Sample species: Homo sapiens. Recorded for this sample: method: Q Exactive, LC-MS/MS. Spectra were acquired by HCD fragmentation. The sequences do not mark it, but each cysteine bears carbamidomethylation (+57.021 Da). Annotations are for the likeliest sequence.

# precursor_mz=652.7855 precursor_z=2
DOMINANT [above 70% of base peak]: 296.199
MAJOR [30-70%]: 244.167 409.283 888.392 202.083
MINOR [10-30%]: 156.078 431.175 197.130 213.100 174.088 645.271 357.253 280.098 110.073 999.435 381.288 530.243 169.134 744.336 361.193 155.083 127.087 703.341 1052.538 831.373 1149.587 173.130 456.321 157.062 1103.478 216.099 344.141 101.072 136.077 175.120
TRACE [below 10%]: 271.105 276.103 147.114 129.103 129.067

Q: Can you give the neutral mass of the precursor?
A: From (m/z − 1.00728) × 2 we get 1303.556 Da.

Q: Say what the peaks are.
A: y1+ +H at 156.078, y2+ +G at 213.100, y3+ +M at 344.141, y4+ +S at 431.175, y5+ +V at 530.243, y6+ +D at 645.271, y7+ +V at 744.336, y8+ +S at 831.373, y9+ +G at 888.392, y11+ +SQ at 1103.478, b2+ +NS at 202.083, y10-NH3+ at 999.435, b3-H2O+ at 271.105, a2+ at 174.088, SQ internal at 216.099, SMG internal at 276.103, Q immonium at 101.072, H immonium at 110.073

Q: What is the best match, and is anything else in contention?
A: NSSQGSVDVSMGH (99%)

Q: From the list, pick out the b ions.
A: b2.